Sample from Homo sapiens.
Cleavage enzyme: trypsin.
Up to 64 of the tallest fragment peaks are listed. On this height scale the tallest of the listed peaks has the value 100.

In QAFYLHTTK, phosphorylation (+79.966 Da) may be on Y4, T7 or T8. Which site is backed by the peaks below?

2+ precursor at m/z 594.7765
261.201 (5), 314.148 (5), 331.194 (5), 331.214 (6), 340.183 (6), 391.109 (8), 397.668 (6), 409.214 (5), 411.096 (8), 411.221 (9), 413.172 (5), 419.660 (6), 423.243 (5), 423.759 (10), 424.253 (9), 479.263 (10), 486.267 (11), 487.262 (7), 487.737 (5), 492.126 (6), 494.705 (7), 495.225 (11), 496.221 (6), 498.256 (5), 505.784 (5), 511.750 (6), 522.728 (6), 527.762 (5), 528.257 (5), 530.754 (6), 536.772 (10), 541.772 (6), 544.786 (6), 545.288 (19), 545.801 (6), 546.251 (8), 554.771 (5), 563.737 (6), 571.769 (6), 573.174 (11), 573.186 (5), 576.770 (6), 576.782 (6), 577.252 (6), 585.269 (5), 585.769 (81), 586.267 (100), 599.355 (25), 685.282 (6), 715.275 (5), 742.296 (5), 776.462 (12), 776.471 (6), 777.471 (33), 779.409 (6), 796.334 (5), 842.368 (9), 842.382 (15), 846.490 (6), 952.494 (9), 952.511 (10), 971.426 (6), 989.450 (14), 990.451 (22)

Fits Y4, not T7: y(4) at 486.267 and y(5) at 599.355. On the basis of y(4) at 486.267 and y(5) at 599.355, the site that fits is Y4, not T8. The peptide is QAFY(+79.97)LHTTK; the site is Y4.

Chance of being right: 99%
Ion assignments: 586.267 = precursor-17^2+; 585.769 = precursor-18^2+; 599.355 = y(5); 842.382 = y(6); 989.450 = y(7); 486.267 = y(4); 573.174 = b(4)-17; 495.225 = y(7)^2+; 391.109 = int. FY(+79.97); 685.282 = b(5)-18; 971.426 = y(7)-18; 530.754 = y(8)^2+; 331.194 = y(3)-18